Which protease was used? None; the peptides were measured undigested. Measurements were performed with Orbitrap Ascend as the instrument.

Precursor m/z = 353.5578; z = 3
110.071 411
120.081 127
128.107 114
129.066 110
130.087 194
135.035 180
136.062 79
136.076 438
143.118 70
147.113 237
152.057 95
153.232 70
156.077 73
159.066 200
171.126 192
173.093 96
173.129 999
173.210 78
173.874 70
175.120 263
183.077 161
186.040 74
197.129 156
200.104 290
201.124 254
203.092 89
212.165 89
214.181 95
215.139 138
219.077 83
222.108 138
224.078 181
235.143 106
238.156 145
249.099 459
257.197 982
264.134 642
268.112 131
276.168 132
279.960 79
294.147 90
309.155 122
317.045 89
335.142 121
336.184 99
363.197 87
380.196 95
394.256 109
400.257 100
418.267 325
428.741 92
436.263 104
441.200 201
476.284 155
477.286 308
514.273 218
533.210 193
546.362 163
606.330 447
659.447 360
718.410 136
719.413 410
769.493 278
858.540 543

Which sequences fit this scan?
TVAQIKATVK
Est. probability: 99%

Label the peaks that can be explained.
y1 +K (147.113); y4 +ATV (418.267); y5 +K (546.362); y6 +I (659.447); y7 2+ +Q (394.256); y8 +A (858.540); b2 +TV (201.124); y1-NH3 (130.087); y4-H2O (400.257); y7-H2O (769.493); a2 (173.129)

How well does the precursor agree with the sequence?
theoretical_mz=353.5571; error=+1.9 ppm.